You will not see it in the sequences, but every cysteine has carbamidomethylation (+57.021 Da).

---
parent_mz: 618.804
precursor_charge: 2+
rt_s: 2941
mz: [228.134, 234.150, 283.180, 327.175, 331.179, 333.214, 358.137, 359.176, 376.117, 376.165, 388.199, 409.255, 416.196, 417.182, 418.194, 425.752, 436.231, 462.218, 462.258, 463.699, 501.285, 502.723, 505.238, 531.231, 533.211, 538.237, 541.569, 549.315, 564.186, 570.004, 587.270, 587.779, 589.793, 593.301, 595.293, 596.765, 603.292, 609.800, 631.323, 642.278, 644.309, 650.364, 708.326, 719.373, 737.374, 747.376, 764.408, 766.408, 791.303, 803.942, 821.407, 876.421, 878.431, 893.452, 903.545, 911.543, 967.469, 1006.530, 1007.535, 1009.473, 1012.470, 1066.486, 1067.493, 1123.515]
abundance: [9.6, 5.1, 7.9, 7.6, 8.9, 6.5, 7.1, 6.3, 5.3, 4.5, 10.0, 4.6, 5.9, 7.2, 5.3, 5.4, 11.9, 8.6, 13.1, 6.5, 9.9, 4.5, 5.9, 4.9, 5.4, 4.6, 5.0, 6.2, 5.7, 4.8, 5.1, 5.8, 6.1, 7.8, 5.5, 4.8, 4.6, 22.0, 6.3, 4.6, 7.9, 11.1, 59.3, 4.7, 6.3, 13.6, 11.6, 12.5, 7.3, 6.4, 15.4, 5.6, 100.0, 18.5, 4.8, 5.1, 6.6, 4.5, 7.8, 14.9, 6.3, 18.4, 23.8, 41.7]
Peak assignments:
333.214 → y3
462.258 → y4
593.301 → y5
708.326 → y6
821.407 → y7
878.431 → y8
1009.473 → y9
505.238 → y9²⁺
1066.486 → y10
1123.515 → y11
228.134 → b3
359.176 → b4
416.196 → b5
644.309 → b7
331.179 → a4
388.199 → a5
609.800 → parent-H2O²⁺
376.117 → internal DME
417.182 → internal MGID
1067.493 → y10 13C
Matches:
1. IGGMGIDMEVSK (99%)
Elemental formula: C51H89N13O18S2
Intensity explained: 56%
Backbone bonds with an ion: 9 of 11
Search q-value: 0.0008
Precursor neutral mass: 1235.593 Da

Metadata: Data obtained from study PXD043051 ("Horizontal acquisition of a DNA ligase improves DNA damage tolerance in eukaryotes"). organism=Adineta vaga. Conditions of this sample: material: whole animal soluble protein extract. Proteins were digested with trypsin. What were the spectra measured on? timsTOF Pro.